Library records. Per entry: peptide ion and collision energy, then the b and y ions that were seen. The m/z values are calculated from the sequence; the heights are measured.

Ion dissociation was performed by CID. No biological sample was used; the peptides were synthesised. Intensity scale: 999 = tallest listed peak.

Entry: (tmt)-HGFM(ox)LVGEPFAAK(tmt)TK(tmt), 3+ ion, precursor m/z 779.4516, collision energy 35
	367.229 = 111 = b(1)
	376.276 = 222 = y(1)
	488.831 = 111 = y(5)^2
	571.319 = 111 = b(3)
	610.892 = 999 = y(7)^2
	703.924 = 333 = y(9)^2
	751.887 = 333 = b(12)^2
	753.458 = 111 = y(10)^2
	810.000 = 111 = y(11)^2
	930.507 = 333 = b(6)
	985.563 = 222 = y(14)^2
	1116.571 = 222 = b(8)
	1220.777 = 222 = y(7)

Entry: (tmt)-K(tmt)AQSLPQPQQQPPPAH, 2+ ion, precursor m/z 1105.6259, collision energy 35
	324.167 = 20 = y(3)
	421.219 = 140 = y(4)
	500.254 = 30 = y(9)^2
	518.272 = 599 = y(5)
	587.428 = 90 = b(1)
	658.465 = 40 = b(2)
	718.935 = 30 = b(9)^2
	774.389 = 10 = y(7)
	782.964 = 40 = b(10)^2
	786.524 = 80 = b(3)
	846.994 = 320 = b(11)^2
	873.556 = 150 = b(4)
	895.520 = 70 = b(12)^2
	944.046 = 20 = b(13)^2
	986.640 = 559 = b(5)
	992.573 = 20 = b(14)^2
	999.501 = 280 = y(9)
	1028.091 = 220 = b(15)^2
	1083.693 = 20 = b(6)
	1211.751 = 450 = b(7)
	1224.612 = 310 = y(11)
	1337.696 = 20 = y(12)
	1424.728 = 40 = y(13)
	1436.863 = 70 = b(9)
	1564.921 = 150 = b(10)
	1623.824 = 40 = y(15)
	1692.980 = 999 = b(11)
	1790.032 = 30 = b(12)

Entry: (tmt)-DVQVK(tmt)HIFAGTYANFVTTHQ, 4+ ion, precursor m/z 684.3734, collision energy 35
	284.135 = 80 = y(2)
	345.197 = 60 = b(1)
	366.687 = 10 = y(6)^2
	385.183 = 60 = y(3)
	389.241 = 280 = b(6)^3
	423.709 = 20 = y(7)^2
	426.936 = 300 = b(7)^3
	444.266 = 10 = b(2)
	475.959 = 370 = b(8)^3
	486.231 = 350 = y(4)
	499.638 = 519 = b(9)^3
	514.829 = 140 = b(5)^2
	518.645 = 200 = b(10)^3
	540.759 = 20 = y(9)^2
	552.328 = 450 = b(11)^3
	569.614 = 40 = y(15)^3
	572.324 = 30 = b(3)
	583.358 = 280 = b(6)^2
	585.299 = 410 = y(5)
	591.283 = 130 = y(10)^2
	606.682 = 490 = b(12)^3
	619.794 = 20 = y(11)^2
	630.361 = 929 = b(13)^3
	639.900 = 220 = b(7)^2
	655.312 = 50 = y(12)^2
	668.375 = 849 = b(14)^3
	671.393 = 130 = b(4)
	713.435 = 80 = b(8)^2
	717.398 = 999 = b(15)^3
	721.723 = 30 = y(17)^3
	728.846 = 10 = y(13)^2
	732.367 = 180 = y(6)
	748.953 = 70 = b(9)^2
	750.421 = 589 = b(16)^3
	777.464 = 210 = b(10)^2
	784.104 = 120 = b(17)^3
	785.388 = 20 = y(14)^2
	797.432 = 40 = y(19)^3
	817.786 = 70 = b(18)^3
	827.988 = 60 = b(11)^2
	846.410 = 360 = y(7)
	853.918 = 60 = y(15)^2
	863.472 = 440 = b(19)^3
	909.519 = 120 = b(12)^2
	917.448 = 220 = y(8)
	945.038 = 160 = b(13)^2
	1002.059 = 140 = b(14)^2
	1075.594 = 30 = b(15)^2
	1080.511 = 130 = y(9)
	1125.128 = 10 = b(16)^2
	1181.559 = 30 = y(10)
	1238.580 = 80 = y(11)
	1309.617 = 30 = y(12)
	1456.686 = 20 = y(13)

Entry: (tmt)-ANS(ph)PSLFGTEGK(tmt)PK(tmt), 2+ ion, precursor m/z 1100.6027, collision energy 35
	376.276 = 50 = y(1)
	415.250 = 70 = b(2)
	473.328 = 410 = y(2)
	582.249 = 20 = b(3)
	717.940 = 10 = y(9)^2
	809.982 = 160 = y(11)^2
	830.586 = 50 = y(3)
	864.442 = 80 = b(12)^2
	879.417 = 40 = b(6)
	887.608 = 450 = y(4)
	893.481 = 10 = y(12)^2
	912.969 = 110 = b(13)^2
	950.503 = 30 = y(13)^2
	1016.650 = 120 = y(5)
	1026.486 = 160 = b(7)
	1083.507 = 50 = b(8)
	1117.698 = 60 = y(6)
	1174.720 = 340 = y(7)
	1313.598 = 100 = b(10)
	1321.788 = 300 = y(8)
	1370.619 = 30 = b(11)
	1434.872 = 120 = y(9)
	1521.904 = 20 = y(10)
	1618.957 = 999 = y(11)
	1727.877 = 190 = b(12)
	1785.955 = 10 = y(12)
	1824.930 = 10 = b(13)
	1899.998 = 10 = y(13)